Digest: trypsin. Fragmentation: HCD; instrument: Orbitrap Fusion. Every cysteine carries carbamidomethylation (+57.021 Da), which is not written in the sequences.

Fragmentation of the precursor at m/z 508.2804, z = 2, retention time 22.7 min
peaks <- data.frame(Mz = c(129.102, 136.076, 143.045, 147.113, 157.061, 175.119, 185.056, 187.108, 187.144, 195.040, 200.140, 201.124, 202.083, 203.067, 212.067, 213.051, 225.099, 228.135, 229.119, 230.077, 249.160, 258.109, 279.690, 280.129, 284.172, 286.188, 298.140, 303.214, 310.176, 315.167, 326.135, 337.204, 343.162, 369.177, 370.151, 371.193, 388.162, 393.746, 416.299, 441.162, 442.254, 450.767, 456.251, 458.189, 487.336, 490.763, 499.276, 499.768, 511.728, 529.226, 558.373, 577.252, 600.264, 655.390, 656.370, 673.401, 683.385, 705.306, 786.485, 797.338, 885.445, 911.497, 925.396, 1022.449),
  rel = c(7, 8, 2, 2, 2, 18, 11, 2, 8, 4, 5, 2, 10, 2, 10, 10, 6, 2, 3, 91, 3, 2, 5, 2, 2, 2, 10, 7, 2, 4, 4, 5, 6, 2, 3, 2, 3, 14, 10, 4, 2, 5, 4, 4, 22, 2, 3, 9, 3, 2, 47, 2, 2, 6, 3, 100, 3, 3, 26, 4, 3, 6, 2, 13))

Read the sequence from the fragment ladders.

The precursor ion (m/z 508.2804, charge 2+) has a neutral mass of 1014.546 Da.

y series, reading in from the C-terminus, initial value water plus a proton (19.018):
y1 175.119: +156.101 = R
y2 303.214: +128.095 = K
y3 416.299: +113.085 = L/I
y4 487.336: +71.037 = A
y5 558.373: +71.037 = A
y6 673.401: +115.028 = D
y7 786.485: +113.084 = L/I
From the last y ion up to MH+: 229.07 = possibly D + N

The b ladder begins at 1.007 (a proton) and is read from the N-terminus:
b2 230.077: +229.070 = possibly D + N
b3 343.162: +113.085 = L/I
b4 458.189: +115.027 = D
b5 529.226: +71.037 = A
b6 600.264: +71.038 = A
Delta (MH+ - H2O - last b): 397.28 = a gap that this step does not resolve

These singly charged ions give only part of the sequence: [gap 229.070]LDAALKR. Leu and Ile weigh the same, so both are written L.

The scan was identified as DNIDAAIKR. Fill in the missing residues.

- DN: calculated 229.070, observed 229.070
Total: 1014.546 Da calculated, 1014.546 Da from the precursor.

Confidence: 0.99
Interpreted peaks: y1 175.119, int NI-CO 200.140, int ID-CO 201.124, a2 202.083, b2-H2O 212.067, b2-NH3 213.051, int NI 228.135, int ID 229.119, b2 230.077, int DAA 258.109, y5 2+ 279.690, y2-NH3 286.188, y2 303.214, a3 315.167, b3-NH3 326.135, y6 2+ 337.204, b3 343.162, int IDAA 371.193, y7 2+ 393.746, y3 416.299, b4-NH3 441.162, y8-NH3 2+ 442.254, y8 2+ 450.767, b4 458.189, y4 487.336, prec-H2O 2+ 499.276, prec-NH3 2+ 499.768, b5 529.226, y5 558.373, b6 600.264, y6-H2O 655.390, y6-NH3 656.370, y6 673.401, y7 786.485